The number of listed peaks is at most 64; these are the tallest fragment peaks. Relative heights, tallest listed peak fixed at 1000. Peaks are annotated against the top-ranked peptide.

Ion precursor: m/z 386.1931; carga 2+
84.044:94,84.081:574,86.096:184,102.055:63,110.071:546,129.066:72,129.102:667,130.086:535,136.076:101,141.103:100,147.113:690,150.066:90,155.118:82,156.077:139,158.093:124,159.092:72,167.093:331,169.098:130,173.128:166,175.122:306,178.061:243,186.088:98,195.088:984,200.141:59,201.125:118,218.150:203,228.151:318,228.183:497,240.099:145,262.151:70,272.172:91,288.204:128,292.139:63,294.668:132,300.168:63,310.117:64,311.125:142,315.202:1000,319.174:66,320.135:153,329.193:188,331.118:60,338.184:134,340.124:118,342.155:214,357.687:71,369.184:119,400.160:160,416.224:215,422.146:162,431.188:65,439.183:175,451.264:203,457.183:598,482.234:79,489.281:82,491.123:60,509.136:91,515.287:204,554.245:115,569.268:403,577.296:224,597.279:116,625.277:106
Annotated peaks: y1 +K = 147.113, y2 +A = 218.150, y3 +P = 315.202, y5 +FD = 577.296, y6++ +H = 357.687, b2 +GH = 195.088, b3 +F = 342.155, b4 +D = 457.183, b5 +P = 554.245, b6 +A = 625.277, y1-H2O = 129.102, y1-NH3 = 130.086, y2-H2O = 200.141, y2-NH3 = 201.125, a2 = 167.093, a6 = 597.279, PA-CO internal = 141.103, PA internal = 169.098, HFD internal = 400.160, immonium K-NH3 = 84.081, immonium H = 110.071
Top hit: GHFDPAK
Probability: 99%
Molecular formula: C35H50N10O10
Precursor error: +0.7 ppm
Intensity explained: 55%
Protein match: Epithelial discoidin domain-containing receptor 1 (DDR1, F7B0E0)
Protein positions: 47-53
Taxon: Equus caballus
Precursor neutral mass: 770.372 Da
Order not shown by the fragments: none

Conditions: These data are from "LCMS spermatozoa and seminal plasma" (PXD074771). The sample was obtained from Equus caballus. Ejaculates separated into seminal plasma and sperm pellet; proteins digested and analysed by Vanquish nanoLC with Orbitrap Exploris 240 in DDA mode; Sequest HT search against horse UniProt proteome, 1% FDR. Sample conditions: material: seminal plasma. The proteins were cleaved with trypsin. Fragmentation = HCD.